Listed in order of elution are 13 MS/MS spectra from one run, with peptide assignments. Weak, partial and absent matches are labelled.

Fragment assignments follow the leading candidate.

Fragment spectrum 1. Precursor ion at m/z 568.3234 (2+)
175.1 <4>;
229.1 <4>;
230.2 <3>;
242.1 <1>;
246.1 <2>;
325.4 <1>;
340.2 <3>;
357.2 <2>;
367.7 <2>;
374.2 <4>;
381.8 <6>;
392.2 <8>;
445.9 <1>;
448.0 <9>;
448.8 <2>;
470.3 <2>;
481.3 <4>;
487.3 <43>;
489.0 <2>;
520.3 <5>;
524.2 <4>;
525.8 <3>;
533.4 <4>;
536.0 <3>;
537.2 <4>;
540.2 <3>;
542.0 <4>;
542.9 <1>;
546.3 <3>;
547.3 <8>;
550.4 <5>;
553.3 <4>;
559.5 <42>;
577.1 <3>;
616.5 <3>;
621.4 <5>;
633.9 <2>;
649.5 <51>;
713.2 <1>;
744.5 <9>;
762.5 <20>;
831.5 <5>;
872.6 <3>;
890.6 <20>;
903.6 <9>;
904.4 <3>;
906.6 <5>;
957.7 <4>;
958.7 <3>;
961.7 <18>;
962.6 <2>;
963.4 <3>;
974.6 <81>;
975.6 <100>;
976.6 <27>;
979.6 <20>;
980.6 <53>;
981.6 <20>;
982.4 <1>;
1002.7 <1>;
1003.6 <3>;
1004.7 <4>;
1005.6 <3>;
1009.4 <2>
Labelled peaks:
175.1,y1 +R
374.2,y3 +QA
487.3,y4 +L
616.5,y5 +E
744.5,y6 +Q
392.2,b1 +(+304.21)-S
520.3,b2 +Q
649.5,b3 +E
762.5,b4 +L
890.6,b5 +Q
961.7,b6 +A
470.3,y4-NH3
872.6,b5-H2O
621.4,a3
559.5,prec-H2O^2
962.6,b6+i
Match: (+304.21)-SQELQAR [99%]

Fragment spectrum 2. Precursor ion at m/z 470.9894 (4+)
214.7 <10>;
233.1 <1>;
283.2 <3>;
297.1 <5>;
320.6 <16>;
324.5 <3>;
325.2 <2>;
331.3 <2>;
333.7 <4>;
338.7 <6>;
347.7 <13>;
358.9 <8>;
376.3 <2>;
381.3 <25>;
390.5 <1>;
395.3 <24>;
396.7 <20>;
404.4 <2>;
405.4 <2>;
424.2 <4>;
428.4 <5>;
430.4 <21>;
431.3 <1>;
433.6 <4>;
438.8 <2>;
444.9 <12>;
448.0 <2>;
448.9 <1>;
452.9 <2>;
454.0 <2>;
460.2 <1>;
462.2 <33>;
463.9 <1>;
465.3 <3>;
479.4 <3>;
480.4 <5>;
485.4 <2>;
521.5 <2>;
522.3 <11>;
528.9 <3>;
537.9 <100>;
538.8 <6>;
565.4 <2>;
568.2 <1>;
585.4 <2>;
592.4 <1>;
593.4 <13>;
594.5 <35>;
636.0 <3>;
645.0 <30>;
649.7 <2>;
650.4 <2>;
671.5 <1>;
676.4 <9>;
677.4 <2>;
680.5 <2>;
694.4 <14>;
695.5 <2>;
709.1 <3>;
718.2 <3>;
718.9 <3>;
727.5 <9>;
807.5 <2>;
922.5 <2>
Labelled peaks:
428.4,y4
214.7,y4^2
283.2,y5^2 +H
444.9,y8^2 +HAD
480.4,y9^2 +A
320.6,y9^3
537.9,y10^2 +D
358.9,y10^3
594.5,y11^2 +L
396.7,y11^3
645.0,y12^2 +T
430.4,y12^3
709.1,y14^2 +GA
465.3,b1 +(+304.21)-C(+57.02)
522.3,b2 +G
593.4,b3 +A
694.4,b4 +T
347.7,b4^2
807.5,b5 +L
462.2,b6^2 +D
727.5,b11^2
676.4,b4-H2O
677.4,b4-H2O+i
695.5,b4+i
Match: (+304.21)-C(+57.02)GATLDAHADHPGVR [99%]

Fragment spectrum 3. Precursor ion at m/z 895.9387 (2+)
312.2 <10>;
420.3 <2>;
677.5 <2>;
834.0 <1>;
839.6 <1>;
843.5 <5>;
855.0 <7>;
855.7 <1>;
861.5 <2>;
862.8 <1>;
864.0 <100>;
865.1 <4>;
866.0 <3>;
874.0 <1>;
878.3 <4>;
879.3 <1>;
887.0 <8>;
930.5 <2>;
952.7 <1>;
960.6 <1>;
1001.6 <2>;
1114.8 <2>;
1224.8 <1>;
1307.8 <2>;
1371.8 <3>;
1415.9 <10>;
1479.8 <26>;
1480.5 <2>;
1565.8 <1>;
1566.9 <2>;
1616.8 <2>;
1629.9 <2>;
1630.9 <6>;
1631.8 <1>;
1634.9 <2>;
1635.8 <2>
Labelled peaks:
312.2,y2 +HR
677.5,y5 +SYD
1371.8,y11
420.3,b1 +(+304.21)-D
930.5,b5
1001.6,b6 +A
1114.8,b7 +L
1479.8,b10 +SYD
1616.8,b11 +H
843.5,y7-H2O
887.0,prec-H2O^2
Match: (+304.21)-DM(+15.99)TYVALSYDHR [99%]

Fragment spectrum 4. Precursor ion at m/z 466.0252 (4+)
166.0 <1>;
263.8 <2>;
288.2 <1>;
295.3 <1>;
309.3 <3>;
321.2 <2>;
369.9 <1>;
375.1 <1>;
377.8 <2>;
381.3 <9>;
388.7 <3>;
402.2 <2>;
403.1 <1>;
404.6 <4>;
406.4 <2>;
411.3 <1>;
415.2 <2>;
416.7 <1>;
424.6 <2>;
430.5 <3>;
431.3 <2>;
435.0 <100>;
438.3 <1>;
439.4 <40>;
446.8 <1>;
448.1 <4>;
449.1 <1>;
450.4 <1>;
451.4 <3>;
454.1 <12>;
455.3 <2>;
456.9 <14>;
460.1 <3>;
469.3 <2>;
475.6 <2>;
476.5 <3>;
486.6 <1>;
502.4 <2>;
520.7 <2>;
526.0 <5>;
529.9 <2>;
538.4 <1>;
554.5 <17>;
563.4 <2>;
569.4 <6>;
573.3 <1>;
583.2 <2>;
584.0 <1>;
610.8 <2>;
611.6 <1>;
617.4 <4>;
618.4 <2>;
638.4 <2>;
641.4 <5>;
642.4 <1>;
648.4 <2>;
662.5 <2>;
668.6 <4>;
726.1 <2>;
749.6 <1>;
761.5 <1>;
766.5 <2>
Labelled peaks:
263.8,y4^2
641.4,y5 +D
321.2,y5^2
406.4,y7^2 +GI
469.3,b3^2 +(+304.21)-AK(+304.21)E
554.5,b5^2 +LG
668.6,b7^2 +ID
454.1,y8-H2O^2 or y8-NH3^2
642.4,y5+i
Match: (+304.21)-AK(+304.21)ELGIDDHVR [99%]

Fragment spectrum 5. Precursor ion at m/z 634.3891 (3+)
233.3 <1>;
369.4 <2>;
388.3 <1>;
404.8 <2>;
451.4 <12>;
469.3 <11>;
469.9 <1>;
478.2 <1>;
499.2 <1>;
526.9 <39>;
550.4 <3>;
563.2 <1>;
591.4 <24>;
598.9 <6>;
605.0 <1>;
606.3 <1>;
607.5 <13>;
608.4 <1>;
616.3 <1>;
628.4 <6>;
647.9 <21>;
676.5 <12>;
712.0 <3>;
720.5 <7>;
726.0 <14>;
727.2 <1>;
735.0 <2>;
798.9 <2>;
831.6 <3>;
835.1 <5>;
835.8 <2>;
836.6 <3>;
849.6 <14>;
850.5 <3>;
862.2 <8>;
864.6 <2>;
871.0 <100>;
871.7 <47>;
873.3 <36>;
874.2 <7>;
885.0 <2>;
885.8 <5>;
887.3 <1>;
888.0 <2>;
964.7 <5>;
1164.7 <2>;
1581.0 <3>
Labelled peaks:
451.4,y1 +K(+304.21)
550.4,y2 +V
607.5,y3 +G
720.5,y4 +I
964.7,y6 +ED
469.3,b3^2 +(+304.21)-K(+304.21)EA
591.4,b5^2 +ED
647.9,b6^2 +I
676.5,b7^2 +G
726.0,b8^2 +V
849.6,b2-NH3
628.4,prec-H2O^3
608.4,y3+i
850.5,b2-NH3+i
Match: (+304.21)-K(+304.21)EAEDIGVK(+304.21) [95%]

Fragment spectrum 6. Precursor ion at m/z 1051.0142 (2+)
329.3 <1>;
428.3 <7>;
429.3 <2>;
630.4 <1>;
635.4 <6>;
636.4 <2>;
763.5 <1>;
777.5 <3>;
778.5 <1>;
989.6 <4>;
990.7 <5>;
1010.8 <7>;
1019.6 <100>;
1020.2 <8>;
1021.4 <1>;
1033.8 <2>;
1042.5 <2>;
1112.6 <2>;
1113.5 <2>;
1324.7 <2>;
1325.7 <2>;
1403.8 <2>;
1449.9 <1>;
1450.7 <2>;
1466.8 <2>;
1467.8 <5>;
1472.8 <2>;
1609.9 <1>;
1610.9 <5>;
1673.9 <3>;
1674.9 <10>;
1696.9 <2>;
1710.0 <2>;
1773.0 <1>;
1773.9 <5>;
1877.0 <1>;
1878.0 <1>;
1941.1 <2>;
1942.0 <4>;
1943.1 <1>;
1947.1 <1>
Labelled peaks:
329.3,y3 +PGR
428.3,y4 +V
630.4,y6 +SD
777.5,y7 +F
989.6,y9 +LV
635.4,b3 +(+304.21)-TND
763.5,b4 +Q
1112.6,b7 +M(+15.99)SD
1324.7,b9 +LV
1673.9,b12 +FSD
429.3,y4+i
636.4,b3+i
778.5,y7+i
Match: (+304.21)-TNDQM(+15.99)SDLVFSDVPGR [90%]

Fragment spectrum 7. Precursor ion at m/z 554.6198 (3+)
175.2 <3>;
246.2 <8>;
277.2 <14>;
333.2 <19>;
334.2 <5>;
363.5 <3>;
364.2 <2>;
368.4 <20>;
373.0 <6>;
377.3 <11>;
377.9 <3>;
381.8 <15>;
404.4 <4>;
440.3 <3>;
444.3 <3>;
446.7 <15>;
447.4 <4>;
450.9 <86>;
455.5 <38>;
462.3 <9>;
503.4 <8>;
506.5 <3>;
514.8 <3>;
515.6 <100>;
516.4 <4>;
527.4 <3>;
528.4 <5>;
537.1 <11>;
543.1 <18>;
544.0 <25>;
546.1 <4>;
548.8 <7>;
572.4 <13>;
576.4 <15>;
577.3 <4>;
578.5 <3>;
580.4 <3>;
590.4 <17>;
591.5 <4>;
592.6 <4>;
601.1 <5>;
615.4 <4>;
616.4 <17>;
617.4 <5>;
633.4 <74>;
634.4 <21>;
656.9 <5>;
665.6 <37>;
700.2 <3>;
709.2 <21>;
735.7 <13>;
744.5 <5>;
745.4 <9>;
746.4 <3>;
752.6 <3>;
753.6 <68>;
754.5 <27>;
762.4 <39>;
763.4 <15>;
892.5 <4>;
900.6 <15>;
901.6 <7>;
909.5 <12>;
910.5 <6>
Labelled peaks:
175.2,y1 +R
246.2,y2 +A
333.2,y3 +S
462.3,y4 +E
576.4,y5 +N
633.4,y6 +G
762.4,y7 +E
381.8,y7^2
909.5,y8 +F
455.5,y8^2
537.1,y9^2 +Y
580.4,y10^2 +S
404.4,b1 +(+304.21)-V
503.4,b2 +V
590.4,b3 +S
753.6,b4 +Y
377.3,b4^2
900.6,b5 +F
450.9,b5^2
515.6,b6^2 +E
544.0,b7^2 +G
601.1,b8^2 +N
665.6,b9^2 +E
709.2,b10^2 +S
444.3,y4-H2O
616.4,y6-NH3
745.4,y7-NH3
572.4,b3-H2O
735.7,b11-H2O^2
577.3,y5+i
591.5,b3+i
617.4,y6-NH3+i
634.4,y6+i
746.4,y7-NH3+i
754.5,b4+i
763.4,y7+i
901.6,b5+i
910.5,y8+i
Match: (+304.21)-VVSYFEGNESAR [99%]

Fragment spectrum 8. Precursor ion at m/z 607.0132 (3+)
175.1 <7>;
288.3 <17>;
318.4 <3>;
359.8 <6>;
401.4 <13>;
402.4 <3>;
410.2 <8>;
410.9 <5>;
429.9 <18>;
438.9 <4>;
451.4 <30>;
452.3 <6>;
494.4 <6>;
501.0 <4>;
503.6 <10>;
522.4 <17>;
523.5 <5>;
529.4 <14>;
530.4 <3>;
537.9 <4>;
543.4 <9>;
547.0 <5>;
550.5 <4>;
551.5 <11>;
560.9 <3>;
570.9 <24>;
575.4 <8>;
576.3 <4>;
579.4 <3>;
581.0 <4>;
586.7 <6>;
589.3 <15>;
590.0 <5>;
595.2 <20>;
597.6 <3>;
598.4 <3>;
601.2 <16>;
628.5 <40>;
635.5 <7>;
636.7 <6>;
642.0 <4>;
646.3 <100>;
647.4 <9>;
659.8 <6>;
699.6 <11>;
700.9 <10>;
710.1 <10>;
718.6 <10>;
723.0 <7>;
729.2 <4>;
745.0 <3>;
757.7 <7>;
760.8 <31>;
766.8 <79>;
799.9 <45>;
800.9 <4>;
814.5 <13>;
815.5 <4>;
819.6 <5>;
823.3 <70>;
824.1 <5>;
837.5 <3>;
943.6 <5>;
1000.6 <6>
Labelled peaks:
175.1,y1 +R
288.3,y2 +L
401.4,y3 +L
529.4,y4 +Q
699.6,y6 +GL
814.5,y7 +D
943.6,y8 +E
1000.6,y9 +G
501.0,y9^2
551.5,y10^2 +T
718.6,b5
819.6,b6 +T
438.9,b7^2 +G
503.6,b8^2 +E
560.9,b9^2 +D
589.3,b10^2 +G
646.3,b11^2 +L
710.1,b12^2 +Q
766.8,b13^2 +L
823.3,b14^2 +L
429.9,b7-H2O^2
700.9,b12-H2O^2
601.2,prec-H2O^3
402.4,y3+i
530.4,y4+i
815.5,y7+i
Match: (+304.21)-VATAATGEDGLQLLR [99%]

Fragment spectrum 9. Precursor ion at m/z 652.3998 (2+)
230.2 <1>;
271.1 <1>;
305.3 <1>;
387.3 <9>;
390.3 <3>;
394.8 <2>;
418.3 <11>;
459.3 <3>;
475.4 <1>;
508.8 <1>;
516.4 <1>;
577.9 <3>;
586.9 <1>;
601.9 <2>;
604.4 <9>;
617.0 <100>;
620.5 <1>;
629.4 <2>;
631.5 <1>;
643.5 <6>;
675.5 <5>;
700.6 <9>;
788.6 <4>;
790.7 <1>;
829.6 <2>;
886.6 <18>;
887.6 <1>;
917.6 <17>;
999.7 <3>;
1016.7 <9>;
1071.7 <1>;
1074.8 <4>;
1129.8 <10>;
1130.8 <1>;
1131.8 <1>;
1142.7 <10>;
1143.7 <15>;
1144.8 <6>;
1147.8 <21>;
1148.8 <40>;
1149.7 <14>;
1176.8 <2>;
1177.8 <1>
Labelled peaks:
387.3,y3 +VIR
700.6,y6 +AIE
886.6,y8 +GE
418.3,b1 +(+304.21)-L
475.4,b2 +G
604.4,b3 +E
675.5,b4 +A
788.6,b5 +I
917.6,b6 +E
1016.7,b7 +V
1129.8,b8 +I
999.7,b7-NH3
390.3,a1
643.5,prec-H2O^2
887.6,y8+i
1130.8,b8+i
Match: (+304.21)-LGEAIEVIR [99%]

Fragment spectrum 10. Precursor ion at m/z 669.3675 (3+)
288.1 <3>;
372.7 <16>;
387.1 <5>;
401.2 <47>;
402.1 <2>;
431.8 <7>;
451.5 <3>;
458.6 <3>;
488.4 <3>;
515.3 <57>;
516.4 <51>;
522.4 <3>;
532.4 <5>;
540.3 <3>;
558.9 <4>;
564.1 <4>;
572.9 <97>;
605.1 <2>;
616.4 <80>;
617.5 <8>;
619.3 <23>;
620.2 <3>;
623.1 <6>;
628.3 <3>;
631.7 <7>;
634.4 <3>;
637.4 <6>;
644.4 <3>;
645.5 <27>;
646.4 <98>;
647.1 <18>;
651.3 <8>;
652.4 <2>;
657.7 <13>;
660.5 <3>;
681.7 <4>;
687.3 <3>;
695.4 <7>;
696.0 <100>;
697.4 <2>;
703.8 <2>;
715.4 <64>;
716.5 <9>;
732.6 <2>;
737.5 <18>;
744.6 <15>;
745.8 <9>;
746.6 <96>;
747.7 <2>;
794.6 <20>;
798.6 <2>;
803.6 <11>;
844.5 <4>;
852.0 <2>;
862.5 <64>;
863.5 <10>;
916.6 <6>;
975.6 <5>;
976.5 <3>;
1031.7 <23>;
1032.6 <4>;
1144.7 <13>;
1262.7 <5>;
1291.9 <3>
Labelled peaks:
401.2,y3 +PER
515.3,y4 +N
616.4,y5 +T
715.4,y6 +V
862.5,y7 +F
431.8,y7^2
975.6,y8 +L
488.4,y8^2
1262.7,y11 +GDD
532.4,b2 +(+304.21)-VQ
645.5,b3 +I
744.6,b4 +V
916.6,b6 +GD
1031.7,b7 +D
1144.7,b8 +L
572.9,b8^2
1291.9,b9 +F
646.4,b9^2
696.0,b10^2 +V
746.6,b11^2 +T
803.6,b12^2 +N
852.0,b13^2 +P
697.4,y6-H2O
844.5,y7-H2O
637.4,b9-H2O^2
737.5,b11-H2O^2
794.6,b12-H2O^2
402.1,y3+i
716.5,y6+i
863.5,y7+i
976.5,y8+i
1032.6,b7+i
Match: (+304.21)-VQIVGDDLFVTNPER [65%] / (+304.21)-VQLVGDDLFVTNPER [30%]
The sequence fits with Ile and with Leu.

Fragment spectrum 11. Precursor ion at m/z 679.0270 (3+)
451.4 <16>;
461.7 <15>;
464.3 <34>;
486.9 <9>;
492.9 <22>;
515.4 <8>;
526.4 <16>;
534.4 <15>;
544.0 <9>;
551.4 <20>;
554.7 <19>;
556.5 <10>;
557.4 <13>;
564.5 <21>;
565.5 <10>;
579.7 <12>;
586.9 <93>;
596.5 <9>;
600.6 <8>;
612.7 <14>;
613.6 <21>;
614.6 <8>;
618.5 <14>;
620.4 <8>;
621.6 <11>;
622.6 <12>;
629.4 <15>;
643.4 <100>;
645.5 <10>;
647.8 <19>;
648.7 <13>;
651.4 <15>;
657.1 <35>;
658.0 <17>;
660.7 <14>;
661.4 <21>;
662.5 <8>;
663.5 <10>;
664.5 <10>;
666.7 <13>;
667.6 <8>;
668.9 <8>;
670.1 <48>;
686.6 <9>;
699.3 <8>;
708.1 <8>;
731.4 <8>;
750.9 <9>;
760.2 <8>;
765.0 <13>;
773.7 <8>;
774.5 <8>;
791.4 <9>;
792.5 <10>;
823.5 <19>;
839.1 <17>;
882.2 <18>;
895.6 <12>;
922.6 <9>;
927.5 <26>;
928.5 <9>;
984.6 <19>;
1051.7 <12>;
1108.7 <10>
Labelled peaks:
731.4,y7
927.5,y9 +PV
464.3,y9^2
984.6,y10 +G
492.9,y10^2
557.4,y11^2 +E
792.5,y15^2
823.5,b4
922.6,b5 +V
1051.7,b6 +E
1108.7,b7 +G
839.1,b13^2
895.6,b14^2 +L
928.5,y9+i
Match: (+304.21)-FELEVEGPVDDAALAR [90%]

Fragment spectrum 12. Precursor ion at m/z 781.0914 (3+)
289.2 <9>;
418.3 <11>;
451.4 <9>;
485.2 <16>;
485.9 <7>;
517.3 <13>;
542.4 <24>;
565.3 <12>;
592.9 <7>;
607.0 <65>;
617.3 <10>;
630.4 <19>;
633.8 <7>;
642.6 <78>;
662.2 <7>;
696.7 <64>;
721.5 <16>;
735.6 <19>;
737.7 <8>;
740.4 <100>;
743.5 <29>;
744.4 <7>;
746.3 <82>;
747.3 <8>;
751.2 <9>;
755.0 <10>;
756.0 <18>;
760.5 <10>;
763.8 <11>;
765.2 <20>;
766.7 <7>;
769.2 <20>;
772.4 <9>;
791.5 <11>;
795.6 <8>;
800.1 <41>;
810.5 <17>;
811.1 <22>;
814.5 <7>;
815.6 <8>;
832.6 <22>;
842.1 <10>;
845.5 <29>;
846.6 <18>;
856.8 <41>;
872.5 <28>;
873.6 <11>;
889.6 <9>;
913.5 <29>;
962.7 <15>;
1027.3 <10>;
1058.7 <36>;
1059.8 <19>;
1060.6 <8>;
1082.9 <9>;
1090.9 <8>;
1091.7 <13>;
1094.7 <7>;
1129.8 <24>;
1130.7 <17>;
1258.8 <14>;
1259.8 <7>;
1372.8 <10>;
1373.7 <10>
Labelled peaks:
289.2,y2 +NR
418.3,y3 +E
517.3,y4 +V
743.5,y6 +IL
872.5,y7 +E
1058.7,y8 +W
1129.8,y9 +A
565.3,y9^2
1258.8,y10 +E
1372.8,y11 +N
832.6,b5
542.4,b7^2 +HN
607.0,b8^2 +E
642.6,b9^2 +A
735.6,b10^2 +W
800.1,b11^2 +E
856.8,b12^2 +I
1027.3,b15^2 +LVE
814.5,b5-H2O
962.7,y16^2 or b14^2
744.4,y6+i
873.6,y7+i
1059.8,y8+i
1130.7,y9+i
1259.8,y10+i
1373.7,y11+i
Match: (+304.21)-LIETAHNEAWEILVENR [90%]

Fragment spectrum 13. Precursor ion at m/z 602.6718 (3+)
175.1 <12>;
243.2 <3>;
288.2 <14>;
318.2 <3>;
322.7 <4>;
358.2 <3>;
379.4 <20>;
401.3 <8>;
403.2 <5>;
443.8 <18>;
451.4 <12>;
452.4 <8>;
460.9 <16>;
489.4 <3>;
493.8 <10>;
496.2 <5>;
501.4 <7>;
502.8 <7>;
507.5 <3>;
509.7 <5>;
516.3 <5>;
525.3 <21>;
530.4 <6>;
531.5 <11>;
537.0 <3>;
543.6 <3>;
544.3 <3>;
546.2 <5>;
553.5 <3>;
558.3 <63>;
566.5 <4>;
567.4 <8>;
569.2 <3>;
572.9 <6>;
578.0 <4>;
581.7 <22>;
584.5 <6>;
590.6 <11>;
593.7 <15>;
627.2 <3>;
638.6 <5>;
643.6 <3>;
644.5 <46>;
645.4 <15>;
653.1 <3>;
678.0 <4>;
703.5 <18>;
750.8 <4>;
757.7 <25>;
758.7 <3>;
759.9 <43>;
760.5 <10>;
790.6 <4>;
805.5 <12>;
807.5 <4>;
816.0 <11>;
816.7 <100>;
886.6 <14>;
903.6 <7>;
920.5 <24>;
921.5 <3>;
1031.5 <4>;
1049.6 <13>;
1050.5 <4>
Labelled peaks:
175.1,y1 +R
288.2,y2 +I
401.3,y3 +L
530.4,y4 +E
645.4,y5 +D
805.5,y6 +C(+57.02)
403.2,y6^2
920.5,y7 +D
460.9,y7^2
1049.6,y8 +E
525.3,y8^2
638.6,y10^2 +LL
531.5,b2 +(+304.21)-LL
644.5,b3 +L
757.7,b4 +L
379.4,b4^2
886.6,b5 +E
501.4,b6^2 +D
703.5,b9^2 +C(+57.02)DE
759.9,b10^2 +L
816.7,b11^2 +I
1031.5,y8-H2O
807.5,b11-H2O^2
581.7,b7^2 or y9^2
758.7,b4+i
921.5,y7+i
1050.5,y8+i
Match: (+304.21)-LLLLEDC(+57.02)DELIR [99%]

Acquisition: The sample under study is from Streptomyces venezuelae. Sample conditions: strain: NRRL B-65442; material: mycelium from agar colonies; time: 5 days; mixed channels: wild type and mtrA deletion, each on MYM agar and R2YE agar; genome: NZ_CP018074.1. The peptides result from digestion with trypsin. How were the spectra acquired? On Orbitrap Eclipse, using CID. The fragment scans are low resolution (about ±0.5 m/z).